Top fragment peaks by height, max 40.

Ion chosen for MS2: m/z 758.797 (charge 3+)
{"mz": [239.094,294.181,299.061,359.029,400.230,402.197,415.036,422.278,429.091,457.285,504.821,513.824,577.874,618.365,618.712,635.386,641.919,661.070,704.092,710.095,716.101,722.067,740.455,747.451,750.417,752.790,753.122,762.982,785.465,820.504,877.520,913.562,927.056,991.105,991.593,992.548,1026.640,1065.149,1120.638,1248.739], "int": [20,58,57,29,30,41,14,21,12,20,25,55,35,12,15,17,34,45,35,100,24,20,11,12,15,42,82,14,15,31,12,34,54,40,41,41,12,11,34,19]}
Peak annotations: y2+ = 294.181, y3+ = 422.278, y5+ = 635.386, y6+ = 750.417, y8+ = 992.548, y9+ = 1120.638, y10+ = 1248.739, b3+ = 400.230, b7+ = 785.465, b8+ = 913.562, b8++ = 457.285, b9+ = 1026.640, b9++ = 513.824, b10++ = 577.874, b11++ = 641.919, b13++ = 762.982, b14++ = 820.504, b15++ = 877.520, b16++ = 927.056, b17++ = 991.105, y5-NH3+ = 618.365, b9-H2O++ = 504.821, prec-H2O+++ = 752.790, prec-NH3+++ = 753.122, DAKS internal = 402.197
Candidate: RKDAKSVKIKKNKDNVKFK (99%)
Modified residues: none
Molecular formula: C101H180N32O27
Theoretical neutral mass: 2273.3696 Da
Cleavages seen: 11 of 18
Protein: Large ribosomal subunit protein eL38 (RPL38, P63173)
Position in protein: 17-35
Taxon: Homo sapiens
Observed mass: 2273.369 Da

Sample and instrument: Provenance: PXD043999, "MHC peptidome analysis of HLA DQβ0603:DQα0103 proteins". Sample: Homo sapiens. HLA-DQ peptides eluted from purified protein, C18 cartridge cleanup (0.1% TFA wash, 50% acetonitrile elution), nanoLC C18 60 min gradient, Q Exactive data-dependent CID MS/MS, label free. The sample: material: EBV-transformed B cell line, HLA-DQ peptidome. No protease was added before measurement. MS/MS on Q Exactive, fragmentation by HCD.